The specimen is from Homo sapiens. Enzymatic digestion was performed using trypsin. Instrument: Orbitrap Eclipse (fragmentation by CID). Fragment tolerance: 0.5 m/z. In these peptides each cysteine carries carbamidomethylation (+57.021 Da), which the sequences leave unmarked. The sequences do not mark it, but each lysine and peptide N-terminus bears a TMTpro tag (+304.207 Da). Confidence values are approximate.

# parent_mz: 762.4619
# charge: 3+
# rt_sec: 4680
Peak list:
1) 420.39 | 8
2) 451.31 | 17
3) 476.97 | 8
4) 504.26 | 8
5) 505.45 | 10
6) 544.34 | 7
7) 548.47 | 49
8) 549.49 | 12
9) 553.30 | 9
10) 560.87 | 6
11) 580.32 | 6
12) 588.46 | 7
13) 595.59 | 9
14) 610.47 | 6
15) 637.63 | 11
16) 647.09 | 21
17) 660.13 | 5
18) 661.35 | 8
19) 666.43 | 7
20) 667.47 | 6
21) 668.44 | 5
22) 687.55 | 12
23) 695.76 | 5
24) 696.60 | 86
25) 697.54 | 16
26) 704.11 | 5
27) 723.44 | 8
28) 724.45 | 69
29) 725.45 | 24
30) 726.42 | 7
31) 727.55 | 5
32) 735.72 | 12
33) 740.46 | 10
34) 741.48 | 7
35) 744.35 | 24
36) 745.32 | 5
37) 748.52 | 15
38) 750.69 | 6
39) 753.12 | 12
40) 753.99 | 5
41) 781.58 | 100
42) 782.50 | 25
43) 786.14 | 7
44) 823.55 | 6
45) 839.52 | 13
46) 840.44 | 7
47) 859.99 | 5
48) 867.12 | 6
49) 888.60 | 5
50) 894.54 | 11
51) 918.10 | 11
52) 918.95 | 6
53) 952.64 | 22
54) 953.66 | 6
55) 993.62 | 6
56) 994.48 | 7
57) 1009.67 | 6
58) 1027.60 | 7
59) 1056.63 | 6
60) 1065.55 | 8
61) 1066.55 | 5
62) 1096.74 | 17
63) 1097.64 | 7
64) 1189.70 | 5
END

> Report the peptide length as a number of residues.
It contains 21 residues.

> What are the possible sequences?
APAPVVLGSPVVLGPPVGQAR (confidence 99%)

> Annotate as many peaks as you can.
b(8)^2: 505.45
b(3): 544.34
y(12)^2: 595.59
b(11)^2: 647.09
b(12)-H2O^2: 687.55
b(12)^2: 696.60
y(7): 724.45
y(7) iso1: 725.45
b(5): 740.46
b(13)^2: 753.12
b(14)^2 or y(8): 781.58
b(6): 839.52
b(6) iso1: 840.44
y(9): 894.54
b(7): 952.64
b(7) iso1: 953.66
y(10): 993.62
b(8): 1009.67
b(9): 1096.74
b(9) iso1: 1097.64
y(12): 1189.70